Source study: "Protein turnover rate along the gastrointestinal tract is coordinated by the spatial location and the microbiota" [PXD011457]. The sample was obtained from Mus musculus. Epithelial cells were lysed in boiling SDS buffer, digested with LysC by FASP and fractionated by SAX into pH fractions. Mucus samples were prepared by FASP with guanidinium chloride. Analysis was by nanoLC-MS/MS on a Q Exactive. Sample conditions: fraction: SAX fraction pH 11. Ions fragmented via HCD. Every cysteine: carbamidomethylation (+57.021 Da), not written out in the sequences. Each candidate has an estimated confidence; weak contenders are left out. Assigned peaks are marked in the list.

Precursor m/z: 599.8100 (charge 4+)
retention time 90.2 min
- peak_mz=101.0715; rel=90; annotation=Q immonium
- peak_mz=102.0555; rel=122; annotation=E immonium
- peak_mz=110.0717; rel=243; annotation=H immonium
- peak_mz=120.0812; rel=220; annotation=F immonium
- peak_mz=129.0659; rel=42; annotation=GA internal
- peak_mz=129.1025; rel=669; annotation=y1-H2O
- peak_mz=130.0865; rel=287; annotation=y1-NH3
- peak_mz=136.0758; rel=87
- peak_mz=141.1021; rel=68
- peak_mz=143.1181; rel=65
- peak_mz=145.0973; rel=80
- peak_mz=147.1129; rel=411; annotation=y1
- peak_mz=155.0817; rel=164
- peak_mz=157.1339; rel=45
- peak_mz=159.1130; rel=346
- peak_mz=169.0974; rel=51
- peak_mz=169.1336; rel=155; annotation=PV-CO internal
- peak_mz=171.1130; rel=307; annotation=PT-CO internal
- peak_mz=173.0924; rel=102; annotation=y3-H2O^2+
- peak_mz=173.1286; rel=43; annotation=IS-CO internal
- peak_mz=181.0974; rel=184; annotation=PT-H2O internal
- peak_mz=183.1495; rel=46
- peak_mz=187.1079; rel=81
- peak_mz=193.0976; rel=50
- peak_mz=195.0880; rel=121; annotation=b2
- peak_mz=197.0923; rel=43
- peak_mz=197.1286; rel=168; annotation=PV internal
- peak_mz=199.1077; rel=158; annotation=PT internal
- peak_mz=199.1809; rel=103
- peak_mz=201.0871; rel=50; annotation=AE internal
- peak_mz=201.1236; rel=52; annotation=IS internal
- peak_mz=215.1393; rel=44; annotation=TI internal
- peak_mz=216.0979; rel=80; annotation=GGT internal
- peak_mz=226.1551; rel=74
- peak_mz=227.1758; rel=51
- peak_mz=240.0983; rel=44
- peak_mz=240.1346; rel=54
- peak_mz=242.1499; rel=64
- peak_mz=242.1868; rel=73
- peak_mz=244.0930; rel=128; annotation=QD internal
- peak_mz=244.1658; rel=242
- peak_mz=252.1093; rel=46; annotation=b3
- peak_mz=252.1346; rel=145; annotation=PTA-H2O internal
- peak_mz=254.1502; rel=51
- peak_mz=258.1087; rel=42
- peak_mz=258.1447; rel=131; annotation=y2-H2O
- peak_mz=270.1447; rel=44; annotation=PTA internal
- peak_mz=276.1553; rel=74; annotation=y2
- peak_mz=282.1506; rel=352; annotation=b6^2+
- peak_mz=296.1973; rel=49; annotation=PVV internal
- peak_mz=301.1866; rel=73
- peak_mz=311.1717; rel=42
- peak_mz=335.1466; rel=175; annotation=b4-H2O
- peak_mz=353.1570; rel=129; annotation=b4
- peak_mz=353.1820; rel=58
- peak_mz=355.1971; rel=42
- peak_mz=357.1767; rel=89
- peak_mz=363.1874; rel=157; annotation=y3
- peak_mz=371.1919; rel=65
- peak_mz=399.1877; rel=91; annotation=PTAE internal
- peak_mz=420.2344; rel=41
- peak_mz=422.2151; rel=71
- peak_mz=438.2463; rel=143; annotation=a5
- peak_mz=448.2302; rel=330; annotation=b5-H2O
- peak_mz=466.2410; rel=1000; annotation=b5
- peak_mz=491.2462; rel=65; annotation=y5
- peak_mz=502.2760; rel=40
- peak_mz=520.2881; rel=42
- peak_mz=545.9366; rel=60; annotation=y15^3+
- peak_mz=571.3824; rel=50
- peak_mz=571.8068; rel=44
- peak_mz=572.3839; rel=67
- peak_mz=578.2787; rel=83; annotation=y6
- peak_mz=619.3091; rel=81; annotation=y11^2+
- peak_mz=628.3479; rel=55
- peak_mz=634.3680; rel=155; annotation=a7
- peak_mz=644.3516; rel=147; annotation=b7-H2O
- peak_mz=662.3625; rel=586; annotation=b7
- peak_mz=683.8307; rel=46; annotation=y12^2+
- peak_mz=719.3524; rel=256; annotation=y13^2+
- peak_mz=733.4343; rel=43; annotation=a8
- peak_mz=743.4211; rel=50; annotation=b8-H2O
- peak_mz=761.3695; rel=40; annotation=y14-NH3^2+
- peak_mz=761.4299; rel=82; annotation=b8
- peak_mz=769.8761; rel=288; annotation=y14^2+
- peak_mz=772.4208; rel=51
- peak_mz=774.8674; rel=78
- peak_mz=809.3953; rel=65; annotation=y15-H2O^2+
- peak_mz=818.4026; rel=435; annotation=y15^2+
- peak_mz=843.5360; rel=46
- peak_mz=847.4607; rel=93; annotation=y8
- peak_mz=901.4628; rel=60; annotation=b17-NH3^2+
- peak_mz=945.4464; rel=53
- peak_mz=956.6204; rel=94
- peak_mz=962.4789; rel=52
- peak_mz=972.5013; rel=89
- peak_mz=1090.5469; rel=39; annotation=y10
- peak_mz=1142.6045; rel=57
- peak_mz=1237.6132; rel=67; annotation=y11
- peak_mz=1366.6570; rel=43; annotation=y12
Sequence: HGGTIPVVPTAEFQDRISGASEK
Confidence: confident, 99%
Modified residues: none; Chemical formula: C104H166N30O35; Error: -1.0 ppm; Share of listed intensity explained: 74%; Bond coverage: 18 of 22; Organism: Mus musculus; Observed mass: 2395.211 Da; Order not fixed by the main ion series: H1-G2, Q14-D15, R16-I17, G19-A20